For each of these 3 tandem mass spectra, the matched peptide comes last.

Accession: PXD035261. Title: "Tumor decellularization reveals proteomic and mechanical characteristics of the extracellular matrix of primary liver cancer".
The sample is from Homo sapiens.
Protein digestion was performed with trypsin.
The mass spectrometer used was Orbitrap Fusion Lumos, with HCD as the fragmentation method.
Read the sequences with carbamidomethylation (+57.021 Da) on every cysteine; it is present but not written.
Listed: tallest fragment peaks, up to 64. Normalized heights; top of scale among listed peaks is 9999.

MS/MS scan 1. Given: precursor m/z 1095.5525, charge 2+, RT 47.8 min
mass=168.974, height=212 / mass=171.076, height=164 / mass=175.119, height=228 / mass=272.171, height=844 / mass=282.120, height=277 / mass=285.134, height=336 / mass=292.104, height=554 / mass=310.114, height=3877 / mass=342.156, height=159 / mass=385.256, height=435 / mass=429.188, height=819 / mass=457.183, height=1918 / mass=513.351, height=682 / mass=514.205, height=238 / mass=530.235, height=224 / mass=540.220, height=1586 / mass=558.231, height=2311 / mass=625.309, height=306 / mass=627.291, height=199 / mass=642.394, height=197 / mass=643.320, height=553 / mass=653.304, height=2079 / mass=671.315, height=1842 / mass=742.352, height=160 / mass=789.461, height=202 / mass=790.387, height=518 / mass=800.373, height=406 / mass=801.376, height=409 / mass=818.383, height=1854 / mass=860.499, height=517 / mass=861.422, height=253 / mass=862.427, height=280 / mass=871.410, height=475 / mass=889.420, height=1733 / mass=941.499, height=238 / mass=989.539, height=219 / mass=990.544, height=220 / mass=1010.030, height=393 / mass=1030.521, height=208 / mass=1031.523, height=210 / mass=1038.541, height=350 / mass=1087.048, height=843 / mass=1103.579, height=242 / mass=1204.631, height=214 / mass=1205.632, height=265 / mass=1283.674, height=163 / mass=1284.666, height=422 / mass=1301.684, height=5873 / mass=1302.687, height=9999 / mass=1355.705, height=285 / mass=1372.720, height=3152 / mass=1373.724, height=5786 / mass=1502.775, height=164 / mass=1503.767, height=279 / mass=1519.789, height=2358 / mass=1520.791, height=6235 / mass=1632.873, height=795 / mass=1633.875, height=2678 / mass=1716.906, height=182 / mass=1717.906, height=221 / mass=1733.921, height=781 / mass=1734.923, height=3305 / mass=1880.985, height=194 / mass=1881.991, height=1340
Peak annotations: 175.119 = y1 | 272.171 = y2 | 385.256 = y3 | 513.351 = y4 | 642.394 = y5 | 789.461 = y6 | 860.499 = y7 | 989.539 = y8 | 1103.579 = y9 | 1204.631 = y10 | 1301.684 = y11 | 1372.720 = y12 | 1519.789 = y13 | 1632.873 = y14 | 1733.921 = y15 | 1880.985 = y16 | 310.114 = b3 | 457.183 = b4 | 558.231 = b5 | 671.315 = b6 | 818.383 = b7 | 889.420 = b8 | 1283.674 = y11-18 | 1284.666 = y11-17 | 1355.705 = y12-17 | 1502.775 = y13-17 | 1716.906 = y15-17 | 292.104 = b3-18 | 540.220 = b5-18 | 653.304 = b6-18 | 800.373 = b7-18 | 871.410 = b8-18 | 282.120 = a3 | 429.188 = a4 | 530.235 = a5 | 643.320 = a6 | 790.387 = a7 | 861.422 = a8 | 1087.048 = precursor-17^2+ | 285.134 = internal HF | 342.156 = internal GHF | 801.376 = b7-18 13C | 862.427 = a8 13C | 990.544 = y8 13C | 1205.632 = y10 13C | 1503.767 = y13-17 13C | 1717.906 = y15-17 13C
Match: DGHFTLFAPTNEAFEKLPR
Confidence: 0.99
Runners-up: -
Mods: none | Calculated monoisotopic mass: 2189.0906 Da | Neutral mass: 2189.090 Da

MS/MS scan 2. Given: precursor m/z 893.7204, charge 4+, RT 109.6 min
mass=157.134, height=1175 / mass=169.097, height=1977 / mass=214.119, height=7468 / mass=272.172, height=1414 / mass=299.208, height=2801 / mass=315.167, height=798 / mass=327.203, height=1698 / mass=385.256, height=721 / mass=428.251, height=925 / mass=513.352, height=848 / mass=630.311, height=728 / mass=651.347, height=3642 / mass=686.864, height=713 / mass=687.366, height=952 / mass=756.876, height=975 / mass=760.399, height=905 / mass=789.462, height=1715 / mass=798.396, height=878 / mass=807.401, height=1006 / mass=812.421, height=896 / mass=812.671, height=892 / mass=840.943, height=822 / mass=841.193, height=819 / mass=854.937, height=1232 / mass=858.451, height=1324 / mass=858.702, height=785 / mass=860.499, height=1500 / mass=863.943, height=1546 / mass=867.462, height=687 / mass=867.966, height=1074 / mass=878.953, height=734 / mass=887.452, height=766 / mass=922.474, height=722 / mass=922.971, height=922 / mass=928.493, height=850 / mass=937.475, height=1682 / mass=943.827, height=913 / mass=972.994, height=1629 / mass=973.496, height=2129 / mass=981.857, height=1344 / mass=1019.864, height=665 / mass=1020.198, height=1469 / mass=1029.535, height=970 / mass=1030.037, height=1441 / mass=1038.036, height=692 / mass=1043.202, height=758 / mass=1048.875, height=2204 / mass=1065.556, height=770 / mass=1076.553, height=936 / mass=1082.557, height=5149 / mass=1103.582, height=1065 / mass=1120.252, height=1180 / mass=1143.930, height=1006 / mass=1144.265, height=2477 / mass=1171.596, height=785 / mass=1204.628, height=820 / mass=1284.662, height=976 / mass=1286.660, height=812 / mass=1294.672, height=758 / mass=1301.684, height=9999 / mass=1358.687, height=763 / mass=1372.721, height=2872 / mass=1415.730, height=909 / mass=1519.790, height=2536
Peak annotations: 272.172 = y2 | 385.256 = y3 | 513.352 = y4 | 789.462 = y6 | 860.499 = y7 | 1103.582 = y9 | 1204.628 = y10 | 1301.684 = y11 | 651.347 = y11^2+ | 1372.721 = y12 | 686.864 = y12^2+ | 1519.790 = y13 | 760.399 = y13^2+ | 867.462 = y15^2+ | 1038.036 = y18^2+ | 1358.687 = y24^2+ | 943.827 = y25^3+ | 1019.864 = y27^3+ | 1048.875 = y28^3+ | 1082.557 = y29^3+ | 1120.252 = y30^3+ | 1143.930 = y31^3+ | 214.119 = b3 | 327.203 = b4 | 428.251 = b5 | 630.311 = b7 | 1284.662 = y11-17 | 858.451 = y15-18^2+ | 299.208 = a4 | 169.097 = internal AP | 687.366 = y12^2+ 13C | 867.966 = y15^2+ 13C | 1020.198 = y27^3+ 13C | 1144.265 = y31^3+ 13C
Match: AAAITSDILEALGRDGHFTLFAPTNEAFEKLPR
Confidence: 0.99
Runners-up: -
Mods: none | Calculated monoisotopic mass: 3570.8471 Da | Neutral mass: 3570.852 Da

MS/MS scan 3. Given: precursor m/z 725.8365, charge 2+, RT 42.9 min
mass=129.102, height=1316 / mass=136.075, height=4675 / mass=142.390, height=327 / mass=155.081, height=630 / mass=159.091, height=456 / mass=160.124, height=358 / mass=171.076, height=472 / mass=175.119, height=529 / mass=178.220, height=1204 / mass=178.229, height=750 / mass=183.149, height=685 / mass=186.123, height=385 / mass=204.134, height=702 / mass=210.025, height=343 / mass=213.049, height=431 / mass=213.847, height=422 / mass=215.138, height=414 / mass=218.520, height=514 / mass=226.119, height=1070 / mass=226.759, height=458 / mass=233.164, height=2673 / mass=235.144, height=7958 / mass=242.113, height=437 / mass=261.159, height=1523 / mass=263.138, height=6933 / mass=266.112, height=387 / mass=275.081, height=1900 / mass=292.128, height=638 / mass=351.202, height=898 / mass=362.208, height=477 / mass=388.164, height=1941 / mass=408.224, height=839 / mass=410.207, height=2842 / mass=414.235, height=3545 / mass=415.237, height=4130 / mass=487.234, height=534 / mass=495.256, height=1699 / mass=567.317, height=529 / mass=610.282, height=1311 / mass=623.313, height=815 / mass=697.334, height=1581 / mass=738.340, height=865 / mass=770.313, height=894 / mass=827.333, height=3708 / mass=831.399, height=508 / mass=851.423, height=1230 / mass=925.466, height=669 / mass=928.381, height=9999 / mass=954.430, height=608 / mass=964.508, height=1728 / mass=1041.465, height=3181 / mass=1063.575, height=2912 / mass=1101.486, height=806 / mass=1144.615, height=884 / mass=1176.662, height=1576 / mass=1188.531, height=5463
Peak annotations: 204.134 = y2 | 351.202 = y3 | 408.224 = y4 | 495.256 = y5 | 610.282 = y6 | 770.313 = y7 | 827.333 = y8 | 928.381 = y9 | 1041.465 = y10 | 1188.531 = y11 | 263.138 = b2 | 410.207 = b3 | 129.102 = y1-18 | 186.123 = y2-18 | 235.144 = a2 | 215.138 = internal IT | 233.164 = internal FI-28 | 261.159 = internal FI | 292.128 = internal SGF | 362.208 = internal FIT | 136.075 = immonium Y
Match: YVFITGCDSGFGK
Confidence: 0.99
Runners-up: -
Mods: only the fixed ones | Calculated monoisotopic mass: 1449.6599 Da | Neutral mass: 1449.658 Da